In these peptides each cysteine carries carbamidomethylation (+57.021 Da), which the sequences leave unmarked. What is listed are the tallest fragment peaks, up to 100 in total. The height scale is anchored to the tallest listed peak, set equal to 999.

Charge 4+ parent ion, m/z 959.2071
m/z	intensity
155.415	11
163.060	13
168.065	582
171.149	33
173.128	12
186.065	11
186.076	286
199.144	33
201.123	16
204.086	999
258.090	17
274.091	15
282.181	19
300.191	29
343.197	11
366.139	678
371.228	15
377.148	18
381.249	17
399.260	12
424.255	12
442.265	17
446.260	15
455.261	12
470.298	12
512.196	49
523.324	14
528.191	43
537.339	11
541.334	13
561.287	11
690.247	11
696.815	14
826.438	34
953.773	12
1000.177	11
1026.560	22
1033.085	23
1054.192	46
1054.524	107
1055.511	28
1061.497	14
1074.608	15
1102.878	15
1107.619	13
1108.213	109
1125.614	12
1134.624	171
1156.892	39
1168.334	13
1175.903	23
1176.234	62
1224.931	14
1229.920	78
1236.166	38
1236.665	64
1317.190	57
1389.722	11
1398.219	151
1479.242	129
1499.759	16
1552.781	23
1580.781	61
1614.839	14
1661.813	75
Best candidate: VVTVAALGTN[Glycan:HexNAc4Hex5Fuc1]ISIHKDEIGK (confidence 90%)
Theoretical neutral mass: 3832.7974 Da
Mass error: +0.5 ppm
Matched intensity: 79%
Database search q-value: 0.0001
Residues the ladder does not order: L7-I11, S12-I13, H14-K15, E17-K20
Fragment annotation: 168.07: HexNAc-2H2O; 171.15: a2; 173.13: internal VT-28; 186.08: HexNAc-H2O; 199.14: b2; 201.12: internal VT; 204.09: HexNAc; 282.18: b3-18; 300.19: b3; 343.20: internal TVAA; 366.14: HexHexNAc; 371.23: internal VTVA; 381.25: b4-18; 399.26: b4; 446.26: y4; 470.30: b5; 512.20: HexHexNAcFuc; 523.32: b6-18; 528.19: Hex2HexNAc; 541.33: b6; 561.29: y5; 826.44: y7; 1026.56: y9; 1033.09: Y0^2; 1134.62: Y1^2; 1236.17: Y2^2; 1236.67: y11-17; 1317.19: Y3^2; 1398.22: Y4^2; 1479.24: Y5^2

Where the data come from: Enzyme: trypsin. The spectra were recorded with HCD fragmentation.